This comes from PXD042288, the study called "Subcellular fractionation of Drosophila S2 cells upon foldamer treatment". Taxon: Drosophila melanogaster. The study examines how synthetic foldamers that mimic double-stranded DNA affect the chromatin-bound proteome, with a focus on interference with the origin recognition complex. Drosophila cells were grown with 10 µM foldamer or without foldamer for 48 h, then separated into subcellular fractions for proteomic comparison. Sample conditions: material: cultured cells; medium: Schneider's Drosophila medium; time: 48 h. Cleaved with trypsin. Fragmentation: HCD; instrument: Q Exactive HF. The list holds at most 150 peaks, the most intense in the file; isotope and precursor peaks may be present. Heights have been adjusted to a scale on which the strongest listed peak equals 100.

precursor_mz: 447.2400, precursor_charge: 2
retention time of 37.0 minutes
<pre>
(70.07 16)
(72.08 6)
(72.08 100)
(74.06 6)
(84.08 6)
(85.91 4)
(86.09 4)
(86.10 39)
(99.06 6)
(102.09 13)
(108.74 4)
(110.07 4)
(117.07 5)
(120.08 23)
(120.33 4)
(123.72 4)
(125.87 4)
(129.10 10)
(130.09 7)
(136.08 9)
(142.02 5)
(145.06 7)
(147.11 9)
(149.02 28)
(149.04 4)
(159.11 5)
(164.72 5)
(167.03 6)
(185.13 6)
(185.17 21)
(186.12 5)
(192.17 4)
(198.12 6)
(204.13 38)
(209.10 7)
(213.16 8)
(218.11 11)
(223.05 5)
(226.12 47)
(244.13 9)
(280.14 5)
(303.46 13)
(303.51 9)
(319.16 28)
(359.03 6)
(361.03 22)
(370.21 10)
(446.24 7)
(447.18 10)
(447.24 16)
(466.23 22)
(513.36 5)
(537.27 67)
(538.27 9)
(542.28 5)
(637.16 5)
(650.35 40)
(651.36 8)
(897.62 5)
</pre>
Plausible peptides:
1. GSVIAFDGK	0.99
Modifications: none
Monoisotopic mass: 892.4654 Da
Error: +0.0 ppm
Share of listed intensity explained: 66%
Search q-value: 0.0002
Protein match: Sodium/potassium-transporting ATPase subunit beta-1 (nrv1, Q24046)
Protein positions: 105-113
Species: Drosophila melanogaster
Neutral mass: 892.465 Da
What each peak is: {"147.11": "y1+ +K", "204.13": "y2+ +G", "319.16": "y3+ +D", "466.23": "y4+ +F", "537.27": "y5+ +A", "650.35": "y6+ +I", "145.06": "b2+ +GS", "244.13": "b3+ +V", "129.10": "y1-H2O+", "130.09": "y1-NH3+", "186.12": "y2-H2O+", "226.12": "b3-H2O+", "117.07": "a2+", "447.24": "parent++", "185.13": "internal-IA", "185.17": "internal-VI-CO", "213.16": "internal-VI", "72.08": "imm. V", "84.08": "imm. K-NH3", "86.10": "imm. L/I", "120.08": "imm. F", "538.27": "y5+ 13C", "651.36": "y6+ 13C"}